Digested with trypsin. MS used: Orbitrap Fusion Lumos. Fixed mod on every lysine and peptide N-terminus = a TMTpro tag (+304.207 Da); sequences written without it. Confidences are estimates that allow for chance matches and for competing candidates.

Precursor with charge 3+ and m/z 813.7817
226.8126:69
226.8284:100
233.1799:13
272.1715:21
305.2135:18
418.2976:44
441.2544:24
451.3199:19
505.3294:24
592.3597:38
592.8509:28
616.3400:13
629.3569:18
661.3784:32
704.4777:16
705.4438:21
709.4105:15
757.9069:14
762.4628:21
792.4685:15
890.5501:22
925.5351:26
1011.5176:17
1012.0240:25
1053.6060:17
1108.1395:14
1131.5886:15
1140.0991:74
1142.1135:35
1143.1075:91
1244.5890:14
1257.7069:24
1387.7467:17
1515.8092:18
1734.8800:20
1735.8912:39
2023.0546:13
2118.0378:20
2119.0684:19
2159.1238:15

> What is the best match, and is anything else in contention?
{"LSSIGYQEGFYWKPR": "99%"}

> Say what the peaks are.
b1	418.30
b12	1735.89
b3	592.36
b6	925.54
y14++ isotope	1012.02
y7	1257.71
b2	505.33
y4	890.55
y2	272.17
b5	762.46
b4	705.44
y11	1734.88
intact tag	305.21
y7++	629.36
b7	1053.61
y14++	1011.52
y3	704.48
y9++	757.91

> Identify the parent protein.
DNA polymerase III subunit alpha (dnaE, Q6MLD4), residues 107 to 121.